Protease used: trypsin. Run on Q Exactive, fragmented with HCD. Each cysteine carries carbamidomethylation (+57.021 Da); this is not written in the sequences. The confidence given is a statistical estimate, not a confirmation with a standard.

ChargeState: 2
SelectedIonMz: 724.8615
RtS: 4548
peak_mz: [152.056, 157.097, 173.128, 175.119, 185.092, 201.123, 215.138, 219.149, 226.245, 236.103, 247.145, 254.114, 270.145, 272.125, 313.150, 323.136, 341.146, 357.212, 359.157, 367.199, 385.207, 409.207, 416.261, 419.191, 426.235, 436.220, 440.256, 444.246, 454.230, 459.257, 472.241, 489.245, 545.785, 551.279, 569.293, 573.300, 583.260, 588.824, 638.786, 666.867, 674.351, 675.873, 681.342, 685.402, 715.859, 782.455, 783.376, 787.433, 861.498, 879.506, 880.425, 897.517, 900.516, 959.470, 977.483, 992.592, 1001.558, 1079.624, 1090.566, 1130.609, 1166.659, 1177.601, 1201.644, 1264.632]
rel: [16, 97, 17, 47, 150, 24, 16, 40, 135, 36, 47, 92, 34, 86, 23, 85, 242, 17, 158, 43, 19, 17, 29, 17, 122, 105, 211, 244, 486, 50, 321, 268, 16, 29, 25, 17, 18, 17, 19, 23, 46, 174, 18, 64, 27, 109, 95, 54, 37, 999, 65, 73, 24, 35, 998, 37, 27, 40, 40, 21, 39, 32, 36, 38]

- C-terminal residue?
  Arginine, written R.

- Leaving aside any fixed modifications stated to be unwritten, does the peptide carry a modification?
  Yes. Modification entry: phosphorylation on S10.

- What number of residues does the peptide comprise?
  Number of residues: 13.

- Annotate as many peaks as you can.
  157.097,a2+
173.128,internal SL-CO
175.119,y1+
185.092,b2+
201.123,internal SL
254.114,b3-H2O+
272.125,b3+
341.146,b4-H2O+
359.157,b4+
385.207,internal PSSL
416.261,y3+
440.256,y8-H3PO4++
444.246,a5+
454.230,b5-H2O+
472.241,b5+
489.245,y8++
545.785,y9++
551.279,b6-H2O+
569.293,b6+
583.260,y4+
675.873,precursor-H3PO4++
681.342,y12++
685.402,y6-H3PO4+
715.859,precursor-H2O++
782.455,y7-H3PO4+
783.376,y6+
879.506,y8-H3PO4+
880.425,y7+
959.470,y8-H2O+
977.483,y8+
992.592,y9-H3PO4+
1079.624,y10-H3PO4+
1090.566,y9+
1166.659,y11-H3PO4+
1177.601,y10+
1264.632,y11+

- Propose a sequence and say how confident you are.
  SPSSLPPSLS(+79.97)LQR
Reliability: 0.95

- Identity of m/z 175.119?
  Ion: y1+. m/z: 175.119. Corresponds to the last residue (R), charge 1+.